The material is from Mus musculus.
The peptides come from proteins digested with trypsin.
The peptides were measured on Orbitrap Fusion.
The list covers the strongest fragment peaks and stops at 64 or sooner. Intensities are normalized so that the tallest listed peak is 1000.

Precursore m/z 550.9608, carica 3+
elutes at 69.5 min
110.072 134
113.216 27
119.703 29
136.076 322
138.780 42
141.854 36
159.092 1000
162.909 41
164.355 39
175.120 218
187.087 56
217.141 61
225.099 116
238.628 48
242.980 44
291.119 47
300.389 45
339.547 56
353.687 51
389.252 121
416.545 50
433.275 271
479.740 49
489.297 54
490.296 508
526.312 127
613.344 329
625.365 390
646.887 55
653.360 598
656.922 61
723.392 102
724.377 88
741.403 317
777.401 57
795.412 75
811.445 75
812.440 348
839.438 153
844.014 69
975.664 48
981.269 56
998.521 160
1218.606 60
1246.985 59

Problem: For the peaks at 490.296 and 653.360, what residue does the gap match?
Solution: Here the gap is 163.064, a match for tyrosine (Y) with its residue mass of 163.063.

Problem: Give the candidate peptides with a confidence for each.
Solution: (tmtpro)-QGYWAQSHTLR
Posterior probability: 99%

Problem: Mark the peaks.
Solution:
- 175.120: y1 +R
- 389.252: y3 +TL
- 526.312: y4 +H
- 613.344: y5 +S
- 741.403: y6 +Q
- 812.440: y7 +A
- 998.521: y8 +W
- 1218.606: y10 +GY
- 433.275: b1 +(tmtpro)-Q
- 490.296: b2 +G
- 653.360: b3 +Y
- 839.438: b4 +W
- 723.392: y6-18
- 724.377: y6-17
- 795.412: y7-17
- 625.365: a3
- 811.445: a4
- 225.099: int SH
- 110.072: immonium H
- 136.076: immonium Y
- 159.092: immonium W

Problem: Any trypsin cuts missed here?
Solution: No missed cleavages.

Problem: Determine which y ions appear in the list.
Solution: y1, y3, y4, y5, y6, y7, y8 and y10.

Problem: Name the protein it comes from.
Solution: TBC1 domain family member 24 (Tbc1d24, Q3UUG6), residues 41 to 51.

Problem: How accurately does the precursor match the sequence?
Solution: The expected m/z is 550.9606, making the error +0.4 ppm.